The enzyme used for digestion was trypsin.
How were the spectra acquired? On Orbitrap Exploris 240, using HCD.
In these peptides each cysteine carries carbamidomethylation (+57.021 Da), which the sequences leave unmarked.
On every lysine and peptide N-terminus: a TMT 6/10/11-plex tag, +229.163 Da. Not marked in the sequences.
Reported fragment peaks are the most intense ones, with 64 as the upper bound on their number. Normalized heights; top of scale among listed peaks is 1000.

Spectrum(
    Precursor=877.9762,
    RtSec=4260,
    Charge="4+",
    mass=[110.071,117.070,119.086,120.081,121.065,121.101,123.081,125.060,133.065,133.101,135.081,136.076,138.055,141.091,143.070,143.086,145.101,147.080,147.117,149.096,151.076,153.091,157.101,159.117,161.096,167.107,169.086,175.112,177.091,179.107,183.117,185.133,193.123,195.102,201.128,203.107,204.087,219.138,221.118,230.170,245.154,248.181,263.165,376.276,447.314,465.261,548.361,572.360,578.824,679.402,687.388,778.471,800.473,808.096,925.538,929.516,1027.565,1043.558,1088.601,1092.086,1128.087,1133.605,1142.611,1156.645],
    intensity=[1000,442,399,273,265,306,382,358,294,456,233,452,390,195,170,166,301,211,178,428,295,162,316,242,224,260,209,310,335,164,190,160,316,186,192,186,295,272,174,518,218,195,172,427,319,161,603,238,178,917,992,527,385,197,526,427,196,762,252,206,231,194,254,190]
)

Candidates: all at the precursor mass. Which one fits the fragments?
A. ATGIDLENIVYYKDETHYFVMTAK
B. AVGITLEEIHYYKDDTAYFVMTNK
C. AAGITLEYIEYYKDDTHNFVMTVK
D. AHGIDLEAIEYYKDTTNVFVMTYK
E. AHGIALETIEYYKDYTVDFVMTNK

ATGIDLENIVYYKDETHYFVMTAK (A).

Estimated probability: 99%
Marked peaks: Imm-H = 110.071 | b5 = 687.388 | y4 = 679.402 | b8 = 1043.558 | y3 = 548.361 | y5 = 778.471 | y6 = 925.538 | whole tag = 230.170 | Imm-Y = 136.076 | b7 = 929.516 | y1 = 376.276 | b6 = 800.473 | y2 = 447.314 | Imm-F = 120.081 | b16²⁺ = 1142.611 | y7 = 1088.601 | b4 = 572.360 | b15²⁺ = 1092.086 | b14²⁺ = 1027.565 | b16-H2O²⁺ = 1133.605 | b9 = 1156.645